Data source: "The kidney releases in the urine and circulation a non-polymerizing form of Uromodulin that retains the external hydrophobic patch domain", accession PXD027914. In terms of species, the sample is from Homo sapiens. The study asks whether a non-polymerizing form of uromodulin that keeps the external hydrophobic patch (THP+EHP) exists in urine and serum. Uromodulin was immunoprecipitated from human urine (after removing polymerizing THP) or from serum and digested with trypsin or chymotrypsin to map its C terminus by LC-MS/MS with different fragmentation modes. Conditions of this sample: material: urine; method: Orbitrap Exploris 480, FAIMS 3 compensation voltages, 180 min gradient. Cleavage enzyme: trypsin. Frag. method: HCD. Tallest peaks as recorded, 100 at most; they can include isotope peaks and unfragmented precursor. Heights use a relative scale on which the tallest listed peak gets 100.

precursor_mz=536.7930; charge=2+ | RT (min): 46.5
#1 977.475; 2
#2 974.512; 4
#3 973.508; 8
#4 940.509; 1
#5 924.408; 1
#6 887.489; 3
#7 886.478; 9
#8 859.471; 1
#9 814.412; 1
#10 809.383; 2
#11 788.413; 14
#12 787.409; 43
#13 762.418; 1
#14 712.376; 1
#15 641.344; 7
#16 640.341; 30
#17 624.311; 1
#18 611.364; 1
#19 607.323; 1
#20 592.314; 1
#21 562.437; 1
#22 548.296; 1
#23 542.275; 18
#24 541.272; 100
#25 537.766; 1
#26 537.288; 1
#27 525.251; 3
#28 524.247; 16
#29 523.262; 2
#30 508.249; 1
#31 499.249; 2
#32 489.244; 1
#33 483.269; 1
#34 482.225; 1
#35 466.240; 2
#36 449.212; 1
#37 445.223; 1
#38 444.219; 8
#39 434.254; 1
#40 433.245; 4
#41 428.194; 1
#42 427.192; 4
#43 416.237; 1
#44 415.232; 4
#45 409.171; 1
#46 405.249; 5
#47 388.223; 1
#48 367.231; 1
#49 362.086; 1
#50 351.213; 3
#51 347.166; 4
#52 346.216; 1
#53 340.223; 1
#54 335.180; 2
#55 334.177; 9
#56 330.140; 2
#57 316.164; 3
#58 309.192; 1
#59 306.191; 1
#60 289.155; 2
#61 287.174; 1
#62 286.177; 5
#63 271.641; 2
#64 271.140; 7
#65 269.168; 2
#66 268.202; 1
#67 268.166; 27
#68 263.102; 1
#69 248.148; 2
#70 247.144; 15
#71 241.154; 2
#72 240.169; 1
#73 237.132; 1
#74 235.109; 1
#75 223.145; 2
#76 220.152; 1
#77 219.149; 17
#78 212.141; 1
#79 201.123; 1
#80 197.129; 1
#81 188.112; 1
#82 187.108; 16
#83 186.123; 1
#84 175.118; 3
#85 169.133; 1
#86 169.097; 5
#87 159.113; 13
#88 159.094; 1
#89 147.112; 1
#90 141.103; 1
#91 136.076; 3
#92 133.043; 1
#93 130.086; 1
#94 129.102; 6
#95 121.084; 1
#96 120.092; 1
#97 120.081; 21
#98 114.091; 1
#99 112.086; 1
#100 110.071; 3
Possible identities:
1. VSVFVPPRDG, very strong, 99%
Modified residues: none
Explained intensity: 86%
Bond coverage: 7 of 9
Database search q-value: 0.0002
Peptide ends: one end was not made by the enzyme
Assigned peaks: y(3) = 347.166 | y(4) = 444.219 | y(5) = 541.272 | y(5)²⁺ = 271.140 | y(6) = 640.341 | y(7) = 787.409 | y(8) = 886.478 | y(9) = 973.508 | b(2) = 187.108 | b(3) = 286.177 | b(4) = 433.245 | y(3)-NH3 = 330.140 | y(4)-NH3 = 427.192 | y(5)-H2O = 523.262 | y(5)-NH3 = 524.247 | b(2)-H2O = 169.097 | b(3)-H2O = 268.166 | b(4)-H2O = 415.232 | a(2) = 159.113 | a(4) = 405.249 | internal VP-CO = 169.133 | internal VP = 197.129 | internal VF-CO = 219.149 | internal VF = 247.144 | internal SVF-H2O = 316.164 | internal SVF = 334.177 | internal PPR = 351.213 | internal PPRD = 466.240 | R-NH3 immonium = 112.086 | F immonium = 120.081 | F immonium iso1 = 121.084 | b(2) iso1 = 188.112 | internal VF-CO iso1 = 220.152 | internal VF iso1 = 248.148 | b(3)-H2O iso1 = 269.168 | y(5)²⁺ iso1 = 271.641 | internal SVF iso1 = 335.180 | b(4)-H2O iso1 = 416.237 | y(4)-NH3 iso1 = 428.194 | y(4) iso1 = 445.223 | y(5)-NH3 iso1 = 525.251 | y(5) iso1 = 542.275 | y(6) iso1 = 641.344 | y(7) iso1 = 788.413 | y(9) iso1 = 974.512